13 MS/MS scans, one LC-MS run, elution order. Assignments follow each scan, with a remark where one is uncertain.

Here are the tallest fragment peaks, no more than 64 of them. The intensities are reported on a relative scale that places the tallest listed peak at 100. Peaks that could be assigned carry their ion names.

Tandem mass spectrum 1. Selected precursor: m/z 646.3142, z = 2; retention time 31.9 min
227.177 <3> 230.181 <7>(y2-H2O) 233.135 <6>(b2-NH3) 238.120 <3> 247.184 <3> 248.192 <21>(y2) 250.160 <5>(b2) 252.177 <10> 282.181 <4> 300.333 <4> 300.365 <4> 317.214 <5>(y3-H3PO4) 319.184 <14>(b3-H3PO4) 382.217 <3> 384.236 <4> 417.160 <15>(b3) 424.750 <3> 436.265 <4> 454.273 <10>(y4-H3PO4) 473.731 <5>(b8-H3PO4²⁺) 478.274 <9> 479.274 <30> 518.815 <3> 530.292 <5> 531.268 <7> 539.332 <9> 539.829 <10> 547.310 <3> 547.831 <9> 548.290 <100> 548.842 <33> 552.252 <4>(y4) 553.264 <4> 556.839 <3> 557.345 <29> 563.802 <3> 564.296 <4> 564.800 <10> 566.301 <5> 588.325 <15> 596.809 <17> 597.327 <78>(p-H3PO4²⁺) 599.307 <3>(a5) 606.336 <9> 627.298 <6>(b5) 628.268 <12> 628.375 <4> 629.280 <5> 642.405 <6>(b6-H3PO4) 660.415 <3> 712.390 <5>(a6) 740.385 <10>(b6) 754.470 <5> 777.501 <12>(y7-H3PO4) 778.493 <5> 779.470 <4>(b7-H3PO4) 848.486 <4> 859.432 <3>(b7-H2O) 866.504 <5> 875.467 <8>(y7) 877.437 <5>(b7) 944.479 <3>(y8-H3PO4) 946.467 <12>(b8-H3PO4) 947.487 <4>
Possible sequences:
1) SR[+6.0201]S[+79.9663]PIIHS[+79.9663]PK[+4.0251] (prob. 0.99)

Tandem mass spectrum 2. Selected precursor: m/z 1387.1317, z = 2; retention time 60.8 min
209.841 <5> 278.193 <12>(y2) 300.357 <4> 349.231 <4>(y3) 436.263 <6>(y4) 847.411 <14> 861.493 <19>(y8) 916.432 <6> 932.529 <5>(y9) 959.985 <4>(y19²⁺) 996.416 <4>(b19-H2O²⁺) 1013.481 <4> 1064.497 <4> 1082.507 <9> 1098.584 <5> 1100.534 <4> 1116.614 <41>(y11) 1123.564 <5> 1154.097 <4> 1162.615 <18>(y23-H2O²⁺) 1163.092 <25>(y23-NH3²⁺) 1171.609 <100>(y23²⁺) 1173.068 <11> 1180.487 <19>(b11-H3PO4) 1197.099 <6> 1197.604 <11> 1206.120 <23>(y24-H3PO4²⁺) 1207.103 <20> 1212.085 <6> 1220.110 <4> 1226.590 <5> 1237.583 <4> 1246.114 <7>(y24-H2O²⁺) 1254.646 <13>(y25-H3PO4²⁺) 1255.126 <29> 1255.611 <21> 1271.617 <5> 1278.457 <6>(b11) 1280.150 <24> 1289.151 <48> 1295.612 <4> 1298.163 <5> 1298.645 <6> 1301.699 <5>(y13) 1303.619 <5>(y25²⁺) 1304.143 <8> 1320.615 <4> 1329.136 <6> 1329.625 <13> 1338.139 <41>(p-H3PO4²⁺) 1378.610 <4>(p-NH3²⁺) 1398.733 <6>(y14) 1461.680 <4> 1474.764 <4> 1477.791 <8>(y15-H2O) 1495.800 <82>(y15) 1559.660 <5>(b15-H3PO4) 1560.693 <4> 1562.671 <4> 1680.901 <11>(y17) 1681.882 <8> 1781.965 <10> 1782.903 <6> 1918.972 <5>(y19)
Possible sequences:
1) S[+79.9663]PS[+79.9663]PPTQHTGQPPGQPSAPSQLSAPR[+6.0201] (prob. 0.95)

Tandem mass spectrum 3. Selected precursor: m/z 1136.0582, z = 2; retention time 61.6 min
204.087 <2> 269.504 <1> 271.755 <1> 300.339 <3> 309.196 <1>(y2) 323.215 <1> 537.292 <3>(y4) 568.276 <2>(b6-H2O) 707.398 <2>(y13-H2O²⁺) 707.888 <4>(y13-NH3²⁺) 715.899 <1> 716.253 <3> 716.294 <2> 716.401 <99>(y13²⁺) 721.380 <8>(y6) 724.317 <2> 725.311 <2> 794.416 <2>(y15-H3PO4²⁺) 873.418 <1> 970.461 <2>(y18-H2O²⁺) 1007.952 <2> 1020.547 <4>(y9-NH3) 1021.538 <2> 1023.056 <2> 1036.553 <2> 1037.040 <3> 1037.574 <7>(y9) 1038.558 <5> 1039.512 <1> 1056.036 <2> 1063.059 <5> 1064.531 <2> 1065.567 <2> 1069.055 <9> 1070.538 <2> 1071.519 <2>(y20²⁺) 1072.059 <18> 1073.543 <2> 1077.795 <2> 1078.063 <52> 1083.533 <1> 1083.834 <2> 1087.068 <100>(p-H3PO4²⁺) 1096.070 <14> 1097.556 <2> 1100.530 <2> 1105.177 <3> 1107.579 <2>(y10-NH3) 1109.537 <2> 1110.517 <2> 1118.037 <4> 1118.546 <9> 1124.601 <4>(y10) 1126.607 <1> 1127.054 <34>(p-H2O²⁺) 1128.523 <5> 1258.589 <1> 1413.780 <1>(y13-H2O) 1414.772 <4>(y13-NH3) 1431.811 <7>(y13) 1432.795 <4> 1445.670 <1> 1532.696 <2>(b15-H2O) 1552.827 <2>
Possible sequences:
1) ELAGNTSS[+79.9663]PPLSPGR[+6.0201]PSPMQR[+6.0201] (prob. 0.85)

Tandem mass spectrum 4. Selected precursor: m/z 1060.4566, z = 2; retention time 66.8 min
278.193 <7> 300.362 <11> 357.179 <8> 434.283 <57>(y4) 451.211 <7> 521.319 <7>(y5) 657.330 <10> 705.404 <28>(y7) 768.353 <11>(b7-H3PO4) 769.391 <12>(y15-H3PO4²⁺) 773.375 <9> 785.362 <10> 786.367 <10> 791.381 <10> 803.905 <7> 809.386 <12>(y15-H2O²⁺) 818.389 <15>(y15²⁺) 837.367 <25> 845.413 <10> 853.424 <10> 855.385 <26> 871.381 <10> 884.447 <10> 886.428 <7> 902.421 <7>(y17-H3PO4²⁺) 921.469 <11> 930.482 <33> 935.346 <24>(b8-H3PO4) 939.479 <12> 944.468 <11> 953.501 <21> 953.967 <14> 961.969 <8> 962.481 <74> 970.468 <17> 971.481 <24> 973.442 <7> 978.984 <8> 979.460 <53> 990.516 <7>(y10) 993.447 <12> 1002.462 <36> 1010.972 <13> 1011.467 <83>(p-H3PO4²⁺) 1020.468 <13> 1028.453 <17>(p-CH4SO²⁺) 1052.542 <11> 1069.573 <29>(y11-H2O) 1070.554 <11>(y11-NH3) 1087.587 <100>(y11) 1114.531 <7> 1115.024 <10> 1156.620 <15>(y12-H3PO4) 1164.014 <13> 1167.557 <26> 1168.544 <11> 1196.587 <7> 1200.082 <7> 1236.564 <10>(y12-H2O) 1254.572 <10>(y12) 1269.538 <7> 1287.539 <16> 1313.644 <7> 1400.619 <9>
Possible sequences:
1) AM[+15.9949]VS[+79.9663]PFHS[+79.9663]PPSTPSSPGVR[+6.0201] (prob. 0.35)
2) AM[+15.9949]VS[+79.9663]PFHSPPST[+79.9663]PSSPGVR[+6.0201] (prob. 0.25)
3) AM[+15.9949]VS[+79.9663]PFHSPPS[+79.9663]TPSSPGVR[+6.0201] (prob. 0.15)
4) AM[+15.9949]VSPFHS[+79.9663]PPST[+79.9663]PSSPGVR[+6.0201] (prob. 0.10)

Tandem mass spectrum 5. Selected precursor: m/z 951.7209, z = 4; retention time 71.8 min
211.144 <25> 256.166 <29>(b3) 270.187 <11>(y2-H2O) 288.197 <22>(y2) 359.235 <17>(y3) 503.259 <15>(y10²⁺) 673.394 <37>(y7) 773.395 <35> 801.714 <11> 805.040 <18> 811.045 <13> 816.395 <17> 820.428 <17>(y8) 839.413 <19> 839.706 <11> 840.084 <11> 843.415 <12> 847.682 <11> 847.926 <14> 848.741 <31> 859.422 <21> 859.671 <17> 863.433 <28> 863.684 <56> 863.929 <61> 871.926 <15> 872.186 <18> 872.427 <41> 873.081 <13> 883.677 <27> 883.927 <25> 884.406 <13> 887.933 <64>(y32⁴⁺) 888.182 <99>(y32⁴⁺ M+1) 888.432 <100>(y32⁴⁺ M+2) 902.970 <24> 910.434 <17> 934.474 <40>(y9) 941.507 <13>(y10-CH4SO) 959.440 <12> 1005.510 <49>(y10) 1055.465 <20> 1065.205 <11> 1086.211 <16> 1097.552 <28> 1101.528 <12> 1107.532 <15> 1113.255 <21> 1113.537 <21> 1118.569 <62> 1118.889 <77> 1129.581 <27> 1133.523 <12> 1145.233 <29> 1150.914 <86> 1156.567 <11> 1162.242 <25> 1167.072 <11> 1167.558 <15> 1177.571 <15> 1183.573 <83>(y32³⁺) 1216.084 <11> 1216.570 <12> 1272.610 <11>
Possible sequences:
1) AAIPPPVYEEQDR[+6.0201]PR[+6.0201]S[+79.9663]PTGPSNSFLANM[+15.9949]GGTVAHK[+4.0251] (prob. 0.30)
2) AAIPPPVYEEQDR[+6.0201]PR[+6.0201]SPTGPSNS[+79.9663]FLANM[+15.9949]GGTVAHK[+4.0251] (prob. 0.10)
3) AAIPPPVYEEQDR[+6.0201]PR[+6.0201]SPTGPS[+79.9663]NSFLANM[+15.9949]GGTVAHK[+4.0251] (prob. 0.05)

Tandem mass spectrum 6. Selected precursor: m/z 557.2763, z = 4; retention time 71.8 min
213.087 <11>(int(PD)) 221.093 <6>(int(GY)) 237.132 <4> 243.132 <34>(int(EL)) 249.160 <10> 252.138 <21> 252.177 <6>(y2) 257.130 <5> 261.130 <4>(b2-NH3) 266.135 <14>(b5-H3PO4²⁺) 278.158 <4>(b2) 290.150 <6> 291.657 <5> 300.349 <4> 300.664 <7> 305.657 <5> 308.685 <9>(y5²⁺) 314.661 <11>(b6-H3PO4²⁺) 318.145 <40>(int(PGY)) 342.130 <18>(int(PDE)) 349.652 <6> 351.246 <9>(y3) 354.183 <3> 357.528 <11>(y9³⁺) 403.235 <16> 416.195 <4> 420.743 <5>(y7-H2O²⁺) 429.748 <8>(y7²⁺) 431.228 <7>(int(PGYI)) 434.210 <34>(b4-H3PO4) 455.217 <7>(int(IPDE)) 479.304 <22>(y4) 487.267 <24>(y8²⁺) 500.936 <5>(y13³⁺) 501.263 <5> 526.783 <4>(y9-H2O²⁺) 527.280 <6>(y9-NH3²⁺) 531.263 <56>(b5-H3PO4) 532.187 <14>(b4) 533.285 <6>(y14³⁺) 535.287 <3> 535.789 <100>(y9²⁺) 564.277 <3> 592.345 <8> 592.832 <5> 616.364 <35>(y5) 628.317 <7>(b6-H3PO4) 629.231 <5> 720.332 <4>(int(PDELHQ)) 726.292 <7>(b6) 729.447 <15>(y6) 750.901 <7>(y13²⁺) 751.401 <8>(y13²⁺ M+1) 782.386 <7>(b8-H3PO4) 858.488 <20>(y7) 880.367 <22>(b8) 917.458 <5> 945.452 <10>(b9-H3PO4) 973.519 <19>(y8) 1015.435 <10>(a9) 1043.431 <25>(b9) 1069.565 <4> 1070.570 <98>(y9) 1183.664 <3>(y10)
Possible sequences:
1) DR[+6.0201]SS[+79.9663]PPPGYIPDELHQVAR[+6.0201] (prob. 0.65)
2) DR[+6.0201]S[+79.9663]SPPPGYIPDELHQVAR[+6.0201] (prob. 0.35)

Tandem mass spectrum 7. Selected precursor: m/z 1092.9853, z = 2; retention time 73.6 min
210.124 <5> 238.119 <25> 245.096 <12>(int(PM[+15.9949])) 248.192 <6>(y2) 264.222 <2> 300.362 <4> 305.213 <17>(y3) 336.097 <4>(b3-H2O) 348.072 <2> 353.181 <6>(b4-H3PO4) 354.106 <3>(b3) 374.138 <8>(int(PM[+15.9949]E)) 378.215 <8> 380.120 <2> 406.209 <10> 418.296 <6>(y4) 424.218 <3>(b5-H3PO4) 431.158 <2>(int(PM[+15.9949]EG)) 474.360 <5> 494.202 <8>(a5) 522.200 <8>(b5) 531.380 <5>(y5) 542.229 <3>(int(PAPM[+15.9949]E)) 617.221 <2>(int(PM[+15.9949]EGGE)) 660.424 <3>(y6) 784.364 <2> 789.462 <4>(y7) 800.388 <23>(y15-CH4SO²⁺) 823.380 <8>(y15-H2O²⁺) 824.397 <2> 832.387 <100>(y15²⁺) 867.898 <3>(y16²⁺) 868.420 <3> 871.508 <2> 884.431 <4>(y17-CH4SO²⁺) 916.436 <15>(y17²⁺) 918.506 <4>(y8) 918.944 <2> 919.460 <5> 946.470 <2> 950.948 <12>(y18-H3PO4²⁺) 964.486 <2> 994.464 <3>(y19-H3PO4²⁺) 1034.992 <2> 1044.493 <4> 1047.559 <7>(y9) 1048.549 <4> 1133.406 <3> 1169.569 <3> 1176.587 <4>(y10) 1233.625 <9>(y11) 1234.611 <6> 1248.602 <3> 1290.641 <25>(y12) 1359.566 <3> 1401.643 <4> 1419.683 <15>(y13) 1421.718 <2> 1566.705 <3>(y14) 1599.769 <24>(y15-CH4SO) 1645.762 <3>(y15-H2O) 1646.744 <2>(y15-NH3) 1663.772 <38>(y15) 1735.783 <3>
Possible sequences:
1) VSS[+79.9663]PAPM[+15.9949]EGGEEEEELLGPK[+4.0251] (prob. 0.98)

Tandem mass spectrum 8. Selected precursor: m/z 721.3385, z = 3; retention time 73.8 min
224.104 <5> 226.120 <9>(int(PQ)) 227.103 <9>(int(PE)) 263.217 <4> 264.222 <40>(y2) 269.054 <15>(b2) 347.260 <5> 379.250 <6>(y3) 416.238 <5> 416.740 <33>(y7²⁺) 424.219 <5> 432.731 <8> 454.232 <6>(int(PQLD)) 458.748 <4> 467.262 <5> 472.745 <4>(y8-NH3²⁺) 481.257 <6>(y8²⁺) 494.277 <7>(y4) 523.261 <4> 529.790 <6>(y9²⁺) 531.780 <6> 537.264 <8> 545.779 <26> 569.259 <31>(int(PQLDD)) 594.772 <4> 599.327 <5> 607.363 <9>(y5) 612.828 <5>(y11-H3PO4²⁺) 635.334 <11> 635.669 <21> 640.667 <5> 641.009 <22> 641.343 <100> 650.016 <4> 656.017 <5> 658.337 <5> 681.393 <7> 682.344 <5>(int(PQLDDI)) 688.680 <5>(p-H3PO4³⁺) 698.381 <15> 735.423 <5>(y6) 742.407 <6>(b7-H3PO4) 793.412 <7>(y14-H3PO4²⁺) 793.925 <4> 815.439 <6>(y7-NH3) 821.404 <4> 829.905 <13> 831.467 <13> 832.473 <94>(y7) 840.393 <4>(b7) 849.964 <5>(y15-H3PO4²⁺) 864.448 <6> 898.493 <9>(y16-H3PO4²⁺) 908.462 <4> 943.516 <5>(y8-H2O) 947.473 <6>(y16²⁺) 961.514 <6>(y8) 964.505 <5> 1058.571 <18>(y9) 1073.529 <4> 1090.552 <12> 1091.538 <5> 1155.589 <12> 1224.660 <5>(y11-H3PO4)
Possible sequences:
1) TS[+79.9663]PLK[+4.0251]DNPS[+79.9663]PEPQLDDIK[+4.0251] (prob. 0.90)
2) T[+79.9663]SPLK[+4.0251]DNPS[+79.9663]PEPQLDDIK[+4.0251] (prob. 0.05)

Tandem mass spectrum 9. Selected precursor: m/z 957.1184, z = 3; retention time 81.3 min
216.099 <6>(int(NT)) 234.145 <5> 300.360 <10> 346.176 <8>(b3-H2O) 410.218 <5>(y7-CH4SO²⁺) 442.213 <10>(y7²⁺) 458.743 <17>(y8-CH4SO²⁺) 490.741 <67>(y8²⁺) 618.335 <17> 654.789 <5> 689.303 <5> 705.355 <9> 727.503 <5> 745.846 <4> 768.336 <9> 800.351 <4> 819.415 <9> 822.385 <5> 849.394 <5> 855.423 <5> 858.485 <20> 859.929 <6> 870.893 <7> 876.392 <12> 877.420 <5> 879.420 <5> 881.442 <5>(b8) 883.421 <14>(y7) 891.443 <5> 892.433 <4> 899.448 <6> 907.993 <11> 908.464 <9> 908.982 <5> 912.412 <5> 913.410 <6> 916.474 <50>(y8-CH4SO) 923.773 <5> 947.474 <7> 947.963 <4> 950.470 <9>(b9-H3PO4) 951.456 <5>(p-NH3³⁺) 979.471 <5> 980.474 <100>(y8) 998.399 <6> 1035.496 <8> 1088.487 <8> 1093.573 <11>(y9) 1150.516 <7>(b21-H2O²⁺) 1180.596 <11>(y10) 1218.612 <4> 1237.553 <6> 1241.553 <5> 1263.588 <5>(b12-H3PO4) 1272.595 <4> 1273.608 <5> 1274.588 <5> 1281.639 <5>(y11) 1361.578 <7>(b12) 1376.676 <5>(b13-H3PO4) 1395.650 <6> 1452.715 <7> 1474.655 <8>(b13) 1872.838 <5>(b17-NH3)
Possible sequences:
1) LSYPPHSVS[+79.9663]PTDINTSLPPM[+15.9949]SSFHR[+6.0201] (prob. 0.65)
2) LSYPPHSVSPT[+79.9663]DINTSLPPM[+15.9949]SSFHR[+6.0201] (prob. 0.10)
3) LS[+79.9663]YPPHSVSPTDINTSLPPM[+15.9949]SSFHR[+6.0201] (prob. 0.05)
4) LSYPPHS[+79.9663]VSPTDINTSLPPM[+15.9949]SSFHR[+6.0201] (prob. 0.05)

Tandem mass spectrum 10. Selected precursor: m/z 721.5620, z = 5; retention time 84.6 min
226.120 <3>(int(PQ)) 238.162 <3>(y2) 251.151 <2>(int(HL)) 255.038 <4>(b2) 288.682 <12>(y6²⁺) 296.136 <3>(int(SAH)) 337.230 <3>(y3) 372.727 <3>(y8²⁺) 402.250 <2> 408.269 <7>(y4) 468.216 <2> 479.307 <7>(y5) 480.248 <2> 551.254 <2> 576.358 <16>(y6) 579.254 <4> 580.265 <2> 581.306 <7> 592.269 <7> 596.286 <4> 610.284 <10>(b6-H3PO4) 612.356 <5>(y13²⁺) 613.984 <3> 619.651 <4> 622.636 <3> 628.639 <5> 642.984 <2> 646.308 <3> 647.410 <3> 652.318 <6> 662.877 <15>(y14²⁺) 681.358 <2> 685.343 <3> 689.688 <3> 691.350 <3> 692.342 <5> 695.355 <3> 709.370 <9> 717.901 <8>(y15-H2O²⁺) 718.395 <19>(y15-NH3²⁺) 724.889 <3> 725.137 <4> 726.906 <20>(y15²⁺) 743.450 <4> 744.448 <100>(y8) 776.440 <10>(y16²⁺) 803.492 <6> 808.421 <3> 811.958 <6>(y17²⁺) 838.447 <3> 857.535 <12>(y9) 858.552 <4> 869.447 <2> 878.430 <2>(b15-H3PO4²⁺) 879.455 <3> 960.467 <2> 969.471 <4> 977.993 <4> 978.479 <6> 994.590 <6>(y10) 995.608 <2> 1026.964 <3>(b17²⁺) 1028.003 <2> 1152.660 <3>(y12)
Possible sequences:
1) SS[+79.9663]PQLDPLR[+6.0201]K[+4.0251]S[+79.9663]PTM[+15.9949]EQAVQTASAHLPAPAAVGR[+6.0201] (prob. 0.60)
2) S[+79.9663]SPQLDPLR[+6.0201]K[+4.0251]S[+79.9663]PTM[+15.9949]EQAVQTASAHLPAPAAVGR[+6.0201] (prob. 0.25)
3) SS[+79.9663]PQLDPLR[+6.0201]K[+4.0251]SPT[+79.9663]M[+15.9949]EQAVQTASAHLPAPAAVGR[+6.0201] (prob. 0.05)

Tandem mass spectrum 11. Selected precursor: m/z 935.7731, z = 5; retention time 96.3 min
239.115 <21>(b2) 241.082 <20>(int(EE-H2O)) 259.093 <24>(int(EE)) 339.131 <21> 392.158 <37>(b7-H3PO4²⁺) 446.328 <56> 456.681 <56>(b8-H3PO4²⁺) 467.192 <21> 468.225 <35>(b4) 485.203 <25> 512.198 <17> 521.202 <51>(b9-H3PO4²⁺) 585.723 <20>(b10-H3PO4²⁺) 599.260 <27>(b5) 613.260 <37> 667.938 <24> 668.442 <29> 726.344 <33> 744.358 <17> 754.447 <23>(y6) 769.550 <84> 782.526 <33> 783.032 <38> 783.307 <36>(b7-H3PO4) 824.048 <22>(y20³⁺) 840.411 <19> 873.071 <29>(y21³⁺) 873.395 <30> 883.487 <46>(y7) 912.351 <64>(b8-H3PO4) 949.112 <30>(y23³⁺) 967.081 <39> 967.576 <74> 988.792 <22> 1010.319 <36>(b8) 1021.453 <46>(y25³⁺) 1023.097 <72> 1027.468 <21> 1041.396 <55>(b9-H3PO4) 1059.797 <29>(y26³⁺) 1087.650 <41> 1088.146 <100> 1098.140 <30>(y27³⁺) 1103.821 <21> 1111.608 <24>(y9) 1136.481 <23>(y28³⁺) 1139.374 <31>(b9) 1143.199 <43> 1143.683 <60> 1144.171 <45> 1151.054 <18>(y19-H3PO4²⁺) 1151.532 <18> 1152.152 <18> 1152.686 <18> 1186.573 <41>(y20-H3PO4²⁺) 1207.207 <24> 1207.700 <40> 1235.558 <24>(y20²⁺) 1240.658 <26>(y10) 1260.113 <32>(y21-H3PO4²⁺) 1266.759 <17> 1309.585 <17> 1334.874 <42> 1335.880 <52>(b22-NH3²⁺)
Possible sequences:
1) HTTQMS[+79.9663]DEEEDDDGC[+57.0215]DLFADS[+79.9663]EK[+4.0251]EEEDIEDIEENTR[+6.0201]PK[+4.0251] (prob. 0.90)

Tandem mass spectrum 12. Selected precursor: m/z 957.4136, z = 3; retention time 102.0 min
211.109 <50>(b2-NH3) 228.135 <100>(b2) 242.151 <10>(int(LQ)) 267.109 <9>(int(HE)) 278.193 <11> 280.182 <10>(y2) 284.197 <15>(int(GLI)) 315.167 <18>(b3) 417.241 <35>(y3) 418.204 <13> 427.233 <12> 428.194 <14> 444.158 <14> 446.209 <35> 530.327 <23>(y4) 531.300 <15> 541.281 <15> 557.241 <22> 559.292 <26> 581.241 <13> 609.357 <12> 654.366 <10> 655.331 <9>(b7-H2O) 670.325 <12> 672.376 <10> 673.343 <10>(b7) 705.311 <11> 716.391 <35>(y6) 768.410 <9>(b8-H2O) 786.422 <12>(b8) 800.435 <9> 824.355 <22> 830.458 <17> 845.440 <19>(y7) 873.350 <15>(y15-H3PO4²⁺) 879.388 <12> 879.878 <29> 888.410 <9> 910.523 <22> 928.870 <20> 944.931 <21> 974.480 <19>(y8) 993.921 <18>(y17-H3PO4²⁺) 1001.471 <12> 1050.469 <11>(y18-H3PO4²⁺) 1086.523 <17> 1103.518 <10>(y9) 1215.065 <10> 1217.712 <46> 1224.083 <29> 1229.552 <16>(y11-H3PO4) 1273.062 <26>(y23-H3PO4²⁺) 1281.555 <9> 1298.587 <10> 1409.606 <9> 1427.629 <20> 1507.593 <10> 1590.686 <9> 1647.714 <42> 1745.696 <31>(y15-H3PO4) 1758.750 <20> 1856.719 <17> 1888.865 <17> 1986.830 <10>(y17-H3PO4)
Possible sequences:
1) VQSGMGLILQGYES[+79.9663]GS[+79.9663]EEEGEIHEK[+4.0251] (prob. 0.55)
2) VQSGMGLILQGY[+79.9663]ES[+79.9663]GSEEEGEIHEK[+4.0251] (prob. 0.25)
3) VQSGMGLILQGY[+79.9663]ESGS[+79.9663]EEEGEIHEK[+4.0251] (prob. 0.15)

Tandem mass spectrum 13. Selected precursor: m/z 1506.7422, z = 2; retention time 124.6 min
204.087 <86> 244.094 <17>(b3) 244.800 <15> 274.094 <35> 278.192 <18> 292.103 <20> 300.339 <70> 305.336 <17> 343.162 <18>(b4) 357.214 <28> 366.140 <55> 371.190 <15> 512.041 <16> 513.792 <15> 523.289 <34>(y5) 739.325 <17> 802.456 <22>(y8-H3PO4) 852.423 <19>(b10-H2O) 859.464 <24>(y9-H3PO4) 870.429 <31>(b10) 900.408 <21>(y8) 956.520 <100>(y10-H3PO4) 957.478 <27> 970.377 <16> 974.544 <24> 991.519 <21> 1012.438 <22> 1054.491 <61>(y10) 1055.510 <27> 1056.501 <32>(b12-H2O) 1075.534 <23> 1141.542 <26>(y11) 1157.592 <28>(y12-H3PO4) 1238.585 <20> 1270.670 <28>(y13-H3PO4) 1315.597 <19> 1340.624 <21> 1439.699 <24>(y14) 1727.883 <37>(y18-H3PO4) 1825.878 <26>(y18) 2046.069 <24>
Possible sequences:
1) DAGVGGLTQAGFLSGELALNSPGPLS[+79.9663]PSGMK[+4.0251] (prob. 0.90)

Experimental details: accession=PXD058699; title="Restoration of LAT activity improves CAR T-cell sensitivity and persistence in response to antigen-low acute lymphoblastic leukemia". The sample was obtained from Homo sapiens. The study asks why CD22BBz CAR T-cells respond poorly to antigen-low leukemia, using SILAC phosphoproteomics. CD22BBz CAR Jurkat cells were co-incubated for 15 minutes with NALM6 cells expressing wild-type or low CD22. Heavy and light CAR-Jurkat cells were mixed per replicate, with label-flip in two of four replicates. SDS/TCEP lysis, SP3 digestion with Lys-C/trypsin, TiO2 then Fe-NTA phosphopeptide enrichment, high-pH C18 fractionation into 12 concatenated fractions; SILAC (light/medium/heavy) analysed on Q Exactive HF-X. Conditions of this sample: strain: Jurkat (CD22BBz CAR clone) co-incubated with NALM6; material: cells; time: 15 min co-incubation; extract: phosphopeptides (TiO2 and Fe-NTA enrichment); fraction: high pH fraction 11. Proteins were cut into peptides with trypsin. Note that the data were acquired on Q Exactive HF-X with HCD fragmentation.